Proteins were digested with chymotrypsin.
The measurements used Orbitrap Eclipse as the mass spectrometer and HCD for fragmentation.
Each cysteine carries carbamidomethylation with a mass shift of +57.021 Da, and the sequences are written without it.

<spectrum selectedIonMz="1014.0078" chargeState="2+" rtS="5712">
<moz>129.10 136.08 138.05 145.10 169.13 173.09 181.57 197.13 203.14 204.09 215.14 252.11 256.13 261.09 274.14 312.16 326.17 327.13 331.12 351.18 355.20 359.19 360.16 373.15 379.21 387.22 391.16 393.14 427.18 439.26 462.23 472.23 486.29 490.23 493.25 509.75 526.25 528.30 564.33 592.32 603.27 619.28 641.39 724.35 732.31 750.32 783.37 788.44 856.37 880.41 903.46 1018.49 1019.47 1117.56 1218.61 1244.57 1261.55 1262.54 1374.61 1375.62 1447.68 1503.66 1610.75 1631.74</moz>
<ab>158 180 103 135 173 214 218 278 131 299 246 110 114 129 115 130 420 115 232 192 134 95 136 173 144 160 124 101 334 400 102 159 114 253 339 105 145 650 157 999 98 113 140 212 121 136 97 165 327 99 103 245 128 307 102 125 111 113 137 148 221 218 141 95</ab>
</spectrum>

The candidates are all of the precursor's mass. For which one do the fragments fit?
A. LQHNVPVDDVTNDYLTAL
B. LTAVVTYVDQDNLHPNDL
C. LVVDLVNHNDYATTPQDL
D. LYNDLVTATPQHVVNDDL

A fits best.

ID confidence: 99%
Annotation: 203.14 = y(2), 379.21 = b(3), 493.25 = b(4), 592.32 = b(5), 788.44 = b(7), 903.46 = b(8), 1018.49 = b(9), 509.75 = b(9)^2+, 1117.56 = b(10), 1218.61 = b(11), 1447.68 = b(13), 724.35 = b(13)^2+, 1610.75 = b(14), 564.33 = a(5), 312.16 = internal PVD, 331.12 = internal TND, 351.18 = internal HNV, 393.14 = internal NDY, 427.18 = internal PVDD, 526.25 = internal PVDDV, 136.08 = immonium Y